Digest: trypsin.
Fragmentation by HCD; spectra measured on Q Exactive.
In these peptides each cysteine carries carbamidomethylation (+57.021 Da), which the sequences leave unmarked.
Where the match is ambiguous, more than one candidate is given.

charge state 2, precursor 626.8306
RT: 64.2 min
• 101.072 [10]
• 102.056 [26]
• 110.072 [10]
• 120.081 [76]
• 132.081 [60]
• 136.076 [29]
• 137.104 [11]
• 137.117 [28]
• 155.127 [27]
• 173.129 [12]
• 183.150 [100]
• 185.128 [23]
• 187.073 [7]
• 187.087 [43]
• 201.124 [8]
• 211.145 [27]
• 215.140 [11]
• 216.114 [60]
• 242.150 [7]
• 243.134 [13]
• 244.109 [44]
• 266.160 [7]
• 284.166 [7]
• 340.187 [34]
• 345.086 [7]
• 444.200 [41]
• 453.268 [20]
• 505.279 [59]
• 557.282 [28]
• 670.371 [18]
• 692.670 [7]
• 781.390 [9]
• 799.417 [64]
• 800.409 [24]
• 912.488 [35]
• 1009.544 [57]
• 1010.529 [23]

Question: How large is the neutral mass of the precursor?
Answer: Subtract 1.00728 from the m/z and multiply the result by 2: 1251.647 Da.

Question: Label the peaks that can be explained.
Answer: 155.127: y1 +K(+8.01) | 284.166: y2 +E | 444.200: y3 +C | 557.282: y4 +L | 670.371: y5 +L | 799.417: y6 +E | 912.488: y7 +L | 1009.544: y8 +P | 505.279: y8^2 | 244.109: b2 +GW | 137.117: y1-H2O | 266.160: y2-H2O | 781.390: y6-H2O | 216.114: a2 | 183.150: internal-PL-CO | 211.145: internal-PL | 215.140: internal-LE-CO | 243.134: internal-LE | 340.187: internal-PLE | 453.268: internal-PLEL | 102.056: Imm-E

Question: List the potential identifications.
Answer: GWPLELLCEK(+8.01) [near certain, 99%]

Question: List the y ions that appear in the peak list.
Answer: y1, y2, y3, y4, y5, y6, y7 and y8.